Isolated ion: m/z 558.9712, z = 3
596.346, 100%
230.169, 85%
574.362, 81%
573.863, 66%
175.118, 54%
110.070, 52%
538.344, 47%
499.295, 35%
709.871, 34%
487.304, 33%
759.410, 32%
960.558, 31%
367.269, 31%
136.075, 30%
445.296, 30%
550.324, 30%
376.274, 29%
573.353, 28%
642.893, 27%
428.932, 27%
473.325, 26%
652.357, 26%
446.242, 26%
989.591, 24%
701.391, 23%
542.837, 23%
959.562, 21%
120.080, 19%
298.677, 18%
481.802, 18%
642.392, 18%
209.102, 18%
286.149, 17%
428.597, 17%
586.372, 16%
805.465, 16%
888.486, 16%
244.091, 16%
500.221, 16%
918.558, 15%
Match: EK(tmt)VDSQYPPVQR (very high)
Modified residues: a TMT 6/10/11-plex tag on K2 | Formula: C71[13C]4H120N19[15N]O23 | Precursor error: -1.3 ppm | Intensity explained: 33% | Backbone bonds with an ion: 6 of 11 | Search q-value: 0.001 | From protein: Nuclear pore complex protein Nup153 (NUP153, P49790) | Taxon: Homo sapiens
Explained peaks: {"596.35": "y5", "230.17": "whole tag", "175.12": "y1", "499.30": "y4", "487.30": "b2", "759.41": "y6", "136.08": "Y immonium", "298.68": "y5^2", "286.15": "y2-NH3", "586.37": "b3"}

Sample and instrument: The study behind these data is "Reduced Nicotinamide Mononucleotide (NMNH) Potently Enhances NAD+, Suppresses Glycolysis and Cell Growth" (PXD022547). Sample species: Homo sapiens. The sample: material: cultured cells. The proteins were cleaved with trypsin. Instrument used: Orbitrap Fusion Lumos. Fragmentation used: HCD.